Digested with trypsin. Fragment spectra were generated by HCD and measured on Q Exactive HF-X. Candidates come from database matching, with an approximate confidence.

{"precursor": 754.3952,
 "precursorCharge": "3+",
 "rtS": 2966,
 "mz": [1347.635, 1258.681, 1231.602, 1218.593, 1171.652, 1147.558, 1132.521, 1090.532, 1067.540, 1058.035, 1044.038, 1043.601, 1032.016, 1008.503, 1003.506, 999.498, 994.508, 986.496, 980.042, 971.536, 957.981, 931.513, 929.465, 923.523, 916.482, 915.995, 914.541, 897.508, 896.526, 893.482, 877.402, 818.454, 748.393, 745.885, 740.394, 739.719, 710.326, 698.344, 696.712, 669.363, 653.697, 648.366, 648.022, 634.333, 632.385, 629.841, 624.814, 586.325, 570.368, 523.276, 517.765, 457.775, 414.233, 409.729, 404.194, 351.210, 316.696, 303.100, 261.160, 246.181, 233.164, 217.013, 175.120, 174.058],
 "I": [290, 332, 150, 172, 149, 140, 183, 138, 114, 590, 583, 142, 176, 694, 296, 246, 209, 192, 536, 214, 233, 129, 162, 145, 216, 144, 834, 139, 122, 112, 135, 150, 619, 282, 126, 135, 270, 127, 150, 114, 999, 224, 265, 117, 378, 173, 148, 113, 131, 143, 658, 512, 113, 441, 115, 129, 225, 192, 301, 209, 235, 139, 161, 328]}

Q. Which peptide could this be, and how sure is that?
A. {"[+42.0106]-MEPPRGPPVSGAEPSRAVGTVK": "99%"}

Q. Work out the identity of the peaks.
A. 246.181: y(2)+, 914.541: y(9)+, 457.775: y(9)++, 1171.652: y(12)+, 586.325: y(12)++, 1258.681: y(13)+, 629.841: y(13)++, 931.513: y(19)++, 980.042: y(20)++, 653.697: y(20)+++, 696.712: y(21)+++, 174.058: b(1)+, 303.100: b(2)+, 710.326: b(6)+, 404.194: b(7)++, 1003.506: b(9)+, 1090.532: b(10)+, 1147.558: b(11)+, 1218.593: b(12)+, 1347.635: b(13)+, 929.465: b(18)++, 957.981: b(19)++, 1008.503: b(20)++, 1058.035: b(21)++, 896.526: y(9)-H2O+, 897.508: y(9)-NH3+, 971.536: y(20)-NH3++, 999.498: b(20)-H2O++, 748.393: precursor-H2O+++